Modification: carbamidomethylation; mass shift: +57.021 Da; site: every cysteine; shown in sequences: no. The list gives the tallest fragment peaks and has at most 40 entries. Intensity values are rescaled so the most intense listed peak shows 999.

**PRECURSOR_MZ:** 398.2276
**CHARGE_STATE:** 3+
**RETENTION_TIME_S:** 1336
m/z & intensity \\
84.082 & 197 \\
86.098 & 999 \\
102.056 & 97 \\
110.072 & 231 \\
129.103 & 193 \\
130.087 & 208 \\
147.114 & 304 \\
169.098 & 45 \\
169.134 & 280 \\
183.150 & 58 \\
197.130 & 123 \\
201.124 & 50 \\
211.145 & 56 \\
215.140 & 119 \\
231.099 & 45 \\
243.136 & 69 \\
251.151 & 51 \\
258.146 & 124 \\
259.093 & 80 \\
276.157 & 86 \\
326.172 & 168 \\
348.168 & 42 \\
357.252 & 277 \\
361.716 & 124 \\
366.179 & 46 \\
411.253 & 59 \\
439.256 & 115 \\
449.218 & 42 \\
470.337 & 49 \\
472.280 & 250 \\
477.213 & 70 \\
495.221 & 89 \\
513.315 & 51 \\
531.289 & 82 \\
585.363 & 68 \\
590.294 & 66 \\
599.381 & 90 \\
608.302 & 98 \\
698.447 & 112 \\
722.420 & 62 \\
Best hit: IEEVHLPVEK
P(correct): 99%
Chemical formula: C54H89N13O17
Theoretical neutral mass: 1191.6499 Da
Precursor error: +9.2 ppm
Intensity explained: 85%
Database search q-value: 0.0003
Order taken from the database: I1-E2, P7-V8
Peak assignments: y1 at 147.114, y2 at 276.157, y4 at 472.280, y5 at 585.363, y6 at 722.420, y6^2 at 361.716, y7^2 at 411.253, b2 at 243.136, b5 at 608.302, y1-H2O at 129.103, y1-NH3 at 130.087, y2-H2O at 258.146, y9-H2O^2 at 531.289, b5-H2O at 590.294, a2 at 215.140, int(PV-CO) at 169.134, int(LP-CO) at 183.150, int(PV) at 197.130, int(LP) at 211.145, int(EE-CO) at 231.099, int(HL) at 251.151, int(EE) at 259.093, int(PVE) at 326.172, int(EVH-H2O) at 348.168, int(EVH) at 366.179, int(LPVE) at 439.256, int(EEVH) at 495.221, immonium K-NH3 at 84.082, immonium L/I at 86.098, immonium E at 102.056, immonium H at 110.072

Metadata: The proteins were cleaved with trypsin. What were the spectra measured on? Q Exactive.